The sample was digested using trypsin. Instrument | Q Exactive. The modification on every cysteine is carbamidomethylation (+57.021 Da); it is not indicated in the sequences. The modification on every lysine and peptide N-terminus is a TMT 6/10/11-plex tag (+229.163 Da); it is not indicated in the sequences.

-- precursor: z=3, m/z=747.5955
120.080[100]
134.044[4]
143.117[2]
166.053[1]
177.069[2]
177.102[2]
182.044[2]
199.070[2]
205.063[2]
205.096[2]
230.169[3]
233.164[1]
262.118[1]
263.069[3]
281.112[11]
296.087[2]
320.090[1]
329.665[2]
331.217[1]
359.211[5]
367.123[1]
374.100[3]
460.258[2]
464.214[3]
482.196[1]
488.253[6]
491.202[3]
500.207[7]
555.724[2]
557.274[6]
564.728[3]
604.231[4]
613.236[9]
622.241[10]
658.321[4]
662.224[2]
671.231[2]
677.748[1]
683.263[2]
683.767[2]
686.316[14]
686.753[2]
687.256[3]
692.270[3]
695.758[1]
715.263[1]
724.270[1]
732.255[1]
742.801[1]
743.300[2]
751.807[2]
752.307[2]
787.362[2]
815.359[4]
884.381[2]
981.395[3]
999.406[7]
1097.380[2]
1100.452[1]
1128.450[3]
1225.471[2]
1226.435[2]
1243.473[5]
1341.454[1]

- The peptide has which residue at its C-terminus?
  That is aspartate (D).

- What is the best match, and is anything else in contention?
  EES[+79.9663]EES[+79.9663]DEDM[+15.9949]GFGLFD (confidence 99%)

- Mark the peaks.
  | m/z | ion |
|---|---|
| 120.080 | imm(F) |
| 134.044 | y1 |
| 177.069 | int M[+15.9949]G-CO |
| 177.102 | int GF-CO |
| 205.063 | int M[+15.9949]G |
| 205.096 | int GF |
| 230.169 | intact tag |
| 262.118 | int GFG |
| 263.069 | int DM[+15.9949] |
| 281.112 | y2 |
| 320.090 | int DM[+15.9949]G |
| 331.217 | a1 |
| 359.211 | b1 |
| 460.258 | a2 |
| 488.253 | b2 |
| 557.274 | b3-H3PO4 |
| 686.316 | b4-H3PO4 |
| 815.359 | b5-H3PO4 |
| 1097.380 | b7-H3PO4 |
| 1226.435 | b8-H3PO4 |
| 1341.454 | b9-H3PO4 |

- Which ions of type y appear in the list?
  y1 and y2.